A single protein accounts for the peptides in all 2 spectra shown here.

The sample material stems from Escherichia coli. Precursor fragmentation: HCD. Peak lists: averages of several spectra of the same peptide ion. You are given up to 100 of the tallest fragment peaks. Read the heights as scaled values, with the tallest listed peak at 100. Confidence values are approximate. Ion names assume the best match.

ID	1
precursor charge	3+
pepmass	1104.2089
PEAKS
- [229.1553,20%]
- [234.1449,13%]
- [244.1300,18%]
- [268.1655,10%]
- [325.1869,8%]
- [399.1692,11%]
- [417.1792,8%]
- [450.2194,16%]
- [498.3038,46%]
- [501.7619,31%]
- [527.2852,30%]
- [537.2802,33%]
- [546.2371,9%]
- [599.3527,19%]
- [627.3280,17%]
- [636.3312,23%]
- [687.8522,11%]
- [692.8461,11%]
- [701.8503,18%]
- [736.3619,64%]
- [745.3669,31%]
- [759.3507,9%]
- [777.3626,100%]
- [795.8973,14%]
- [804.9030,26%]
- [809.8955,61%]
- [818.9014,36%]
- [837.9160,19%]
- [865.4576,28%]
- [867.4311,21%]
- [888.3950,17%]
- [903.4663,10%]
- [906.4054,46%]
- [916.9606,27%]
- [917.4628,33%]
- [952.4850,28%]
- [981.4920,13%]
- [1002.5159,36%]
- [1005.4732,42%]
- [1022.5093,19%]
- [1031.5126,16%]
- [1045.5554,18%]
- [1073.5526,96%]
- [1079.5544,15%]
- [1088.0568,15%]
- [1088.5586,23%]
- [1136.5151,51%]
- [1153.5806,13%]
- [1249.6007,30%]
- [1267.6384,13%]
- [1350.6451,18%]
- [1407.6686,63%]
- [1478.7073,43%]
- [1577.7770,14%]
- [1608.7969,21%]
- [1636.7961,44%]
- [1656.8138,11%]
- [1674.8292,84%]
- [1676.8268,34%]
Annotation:
* 234.1449 = y(2)
* 268.1655 = internal PVA
* 325.1869 = internal PVAG
* 417.1792 = internal PTMS
* 450.2194 = y(4)
* 498.3038 = b(4)
* 501.7619 = b(8)^2+
* 537.2802 = b(9)^2+
* 627.3280 = b(11)-H2O^2+
* 636.3312 = b(11)^2+
* 692.8461 = b(12)-H2O^2+
* 701.8503 = b(12)^2+
* 736.3619 = b(13)-H2O^2+
* 745.3669 = b(13)^2+
* 759.3507 = y(7)-H2O
* 777.3626 = y(7)
* 809.8955 = b(14)-H2O^2+
* 818.9014 = b(14)^2+
* 837.9160 = y(16)^2+
* 865.4576 = b(7)
* 867.4311 = b(15)^2+
* 888.3950 = y(8)-H2O
* 906.4054 = y(8)
* 916.9606 = b(16)^2+
* 917.4628 = b(16)^2+ iso1
* 952.4850 = b(17)^2+
* 1002.5159 = b(8)
* 1005.4732 = y(9)
* 1022.5093 = b(19)-H2O^2+
* 1031.5126 = b(19)^2+
* 1045.5554 = a(9)
* 1073.5526 = b(9)
* 1088.0568 = b(20)^2+
* 1088.5586 = b(20)^2+ iso1
* 1136.5151 = y(10)
* 1153.5806 = b(21)^2+
* 1249.6007 = y(11)
* 1267.6384 = b(23)^2+
* 1350.6451 = y(12)
* 1407.6686 = y(13)
* 1478.7073 = y(14)
* 1577.7770 = y(15)
* 1608.7969 = a(14)
* 1636.7961 = b(14)
* 1656.8138 = y(16)-H2O
* 1674.8292 = y(16)
Top hit: RLIDYGFHAPTMSFPVAGTLMVEPTESESK (prob. 99%)

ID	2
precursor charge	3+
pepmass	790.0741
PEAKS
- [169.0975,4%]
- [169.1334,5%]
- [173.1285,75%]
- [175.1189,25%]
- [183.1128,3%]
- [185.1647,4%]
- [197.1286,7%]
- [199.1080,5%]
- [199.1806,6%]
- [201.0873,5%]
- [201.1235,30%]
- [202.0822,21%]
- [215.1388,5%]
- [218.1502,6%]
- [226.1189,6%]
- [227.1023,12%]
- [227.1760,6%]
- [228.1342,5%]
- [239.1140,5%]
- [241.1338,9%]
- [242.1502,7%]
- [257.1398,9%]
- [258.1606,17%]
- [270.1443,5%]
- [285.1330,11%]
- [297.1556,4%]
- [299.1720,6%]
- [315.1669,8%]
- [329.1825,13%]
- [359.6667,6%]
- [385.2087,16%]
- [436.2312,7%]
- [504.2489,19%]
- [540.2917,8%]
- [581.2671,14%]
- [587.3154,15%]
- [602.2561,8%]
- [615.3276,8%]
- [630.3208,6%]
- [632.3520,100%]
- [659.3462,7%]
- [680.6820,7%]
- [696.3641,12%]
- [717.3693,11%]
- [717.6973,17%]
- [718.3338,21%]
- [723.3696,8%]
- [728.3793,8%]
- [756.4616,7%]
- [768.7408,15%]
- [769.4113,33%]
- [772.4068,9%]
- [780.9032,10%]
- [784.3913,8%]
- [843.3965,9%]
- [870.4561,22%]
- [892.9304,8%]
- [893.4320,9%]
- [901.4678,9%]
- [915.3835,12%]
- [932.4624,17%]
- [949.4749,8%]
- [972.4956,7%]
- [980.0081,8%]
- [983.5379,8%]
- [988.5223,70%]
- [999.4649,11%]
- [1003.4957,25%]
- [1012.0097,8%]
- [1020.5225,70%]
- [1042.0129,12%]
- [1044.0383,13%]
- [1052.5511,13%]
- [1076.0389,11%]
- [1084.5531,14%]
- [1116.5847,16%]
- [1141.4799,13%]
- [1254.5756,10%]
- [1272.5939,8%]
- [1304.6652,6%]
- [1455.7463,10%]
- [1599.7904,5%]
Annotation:
* 169.0975 = internal PA
* 169.1334 = internal PV-CO
* 173.1285 = a(2)
* 175.1189 = y(1)
* 183.1128 = b(2)-H2O
* 197.1286 = internal PV
* 199.1806 = internal IL-CO
* 201.1235 = b(2)
* 215.1388 = internal LT
* 226.1189 = internal QP
* 227.1760 = internal IL
* 239.1140 = internal TH
* 242.1502 = internal IQ
* 297.1556 = internal QPA
* 329.1825 = b(3)
* 385.2087 = y(6)^2+
* 436.2312 = y(3)
* 615.3276 = y(5)-NH3
* 632.3520 = y(5)
* 680.6820 = y(17)^3+
* 723.3696 = y(18)^3+
* 768.7408 = precursor-CH4SO^3+
* 769.4113 = y(6)
* 784.3913 = precursor-NH3^3+
* 870.4561 = y(7)
* 983.5379 = y(8)
* 988.5223 = y(17)-CH4SO^2+
* 1012.0097 = y(17)-NH3^2+
* 1020.5225 = y(17)^2+
* 1052.5511 = y(18)-CH4SO^2+
* 1076.0389 = y(18)-NH3^2+
* 1084.5531 = y(18)^2+
* 1254.5756 = b(11)-H2O
* 1272.5939 = b(11)
Top hit: SIQPAM(+15.99)LRDDEILTHPVFNR (prob. 99%)

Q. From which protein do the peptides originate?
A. Glycine dehydrogenase (decarboxylating) (gcvP, P33195).

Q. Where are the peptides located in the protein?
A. SIQPAMLRDDEILTHPVFNR (462-481), RLIDYGFHAPTMSFPVAGTLMVEPTESESK (836-865).

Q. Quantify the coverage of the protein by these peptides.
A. Sequence coverage: 50/957 residues, 5%.